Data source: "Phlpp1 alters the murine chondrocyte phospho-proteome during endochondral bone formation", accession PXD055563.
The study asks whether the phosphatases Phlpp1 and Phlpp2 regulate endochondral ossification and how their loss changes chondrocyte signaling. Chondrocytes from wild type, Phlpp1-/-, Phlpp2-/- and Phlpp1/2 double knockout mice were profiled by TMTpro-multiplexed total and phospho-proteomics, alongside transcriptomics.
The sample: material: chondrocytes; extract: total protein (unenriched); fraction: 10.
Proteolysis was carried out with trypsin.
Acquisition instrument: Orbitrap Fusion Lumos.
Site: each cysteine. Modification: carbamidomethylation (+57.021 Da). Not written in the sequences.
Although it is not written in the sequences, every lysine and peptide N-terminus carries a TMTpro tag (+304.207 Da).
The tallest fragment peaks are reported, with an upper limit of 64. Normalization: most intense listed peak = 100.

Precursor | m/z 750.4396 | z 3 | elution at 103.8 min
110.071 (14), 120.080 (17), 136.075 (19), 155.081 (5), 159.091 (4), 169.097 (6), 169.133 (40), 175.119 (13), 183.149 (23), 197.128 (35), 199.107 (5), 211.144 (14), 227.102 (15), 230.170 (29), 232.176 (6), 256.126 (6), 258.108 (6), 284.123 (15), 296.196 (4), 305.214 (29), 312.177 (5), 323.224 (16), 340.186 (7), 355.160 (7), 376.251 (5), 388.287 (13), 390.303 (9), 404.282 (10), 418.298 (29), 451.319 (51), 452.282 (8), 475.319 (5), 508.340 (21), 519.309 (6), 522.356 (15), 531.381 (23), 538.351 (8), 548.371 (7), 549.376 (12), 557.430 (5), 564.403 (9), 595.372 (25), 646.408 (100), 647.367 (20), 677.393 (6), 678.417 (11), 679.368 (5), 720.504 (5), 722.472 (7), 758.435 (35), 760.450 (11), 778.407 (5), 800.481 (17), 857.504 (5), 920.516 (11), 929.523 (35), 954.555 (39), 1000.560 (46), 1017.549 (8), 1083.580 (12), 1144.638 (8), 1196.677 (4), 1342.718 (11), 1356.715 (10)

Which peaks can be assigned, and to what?
| m/z | ion |
|---|---|
| 451.32 | y1 |
| 508.34 | y2 |
| 595.37 | y3 |
| 758.44 | y4 |
| 857.50 | y5 |
| 954.56 | y6 |
| 418.30 | b1 |
| 531.38 | b2 |
| 646.41 | b3 |
| 800.48 | b5 |
| 929.52 | b6 |
| 1000.56 | b7 |
| 1196.68 | b9 |
| 390.30 | a1 |
| 155.08 | int PG |
| 169.10 | int AP |
| 169.13 | int PV-CO |
| 197.13 | int PV |
| 258.11 | int GEA |
| 284.12 | int PGE |
| 296.20 | int PVV |
| 355.16 | int PGEA |
| 136.08 | imm. Y |
| 305.21 | intact tag |

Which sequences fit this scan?
LLDPGEAPVVPVYSGK, 0.99

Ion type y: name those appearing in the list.
y1, y2, y3, y4, y5 and y6.

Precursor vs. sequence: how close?
The theoretical value, m/z 750.4394, yields a relative error of +0.2 ppm.

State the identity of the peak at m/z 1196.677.
It is b9 at m/z 1196.677: the first 9 residues (LLDPGEAPV), charge 1+.